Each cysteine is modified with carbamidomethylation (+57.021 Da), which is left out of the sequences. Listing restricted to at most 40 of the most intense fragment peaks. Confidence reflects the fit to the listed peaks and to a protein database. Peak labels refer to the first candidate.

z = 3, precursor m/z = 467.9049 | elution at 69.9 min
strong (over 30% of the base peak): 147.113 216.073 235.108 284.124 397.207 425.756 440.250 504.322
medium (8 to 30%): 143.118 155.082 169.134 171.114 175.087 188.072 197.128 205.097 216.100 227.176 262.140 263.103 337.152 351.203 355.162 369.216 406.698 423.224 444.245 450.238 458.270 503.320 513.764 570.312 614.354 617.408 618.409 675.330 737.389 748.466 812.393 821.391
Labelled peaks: {"147.113": "y1", "235.108": "a2", "262.140": "y2", "263.103": "b2", "406.698": "y7²⁺", "513.764": "y9²⁺", "570.312": "y10²⁺", "675.330": "y6", "812.393": "y7"}
Call: DFLTLHGLQDDK
How sure: 99%
Elemental formula: C62H96N16O21
Error: -0.5 ppm
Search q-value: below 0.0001
From protein: 1-phosphatidylinositol 4,5-bisphosphate phosphodiesterase delta-1 (PLCD1, P10895)
Residues the ladder does not order: D1-F2, T4-L5, G7-D10

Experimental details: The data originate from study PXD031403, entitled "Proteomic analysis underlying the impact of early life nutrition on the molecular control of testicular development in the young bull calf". Sample origin: Bos taurus. The sample: material: testes parenchyma. Enzyme used for proteolysis: trypsin. Run on Q Exactive, fragmented with HCD.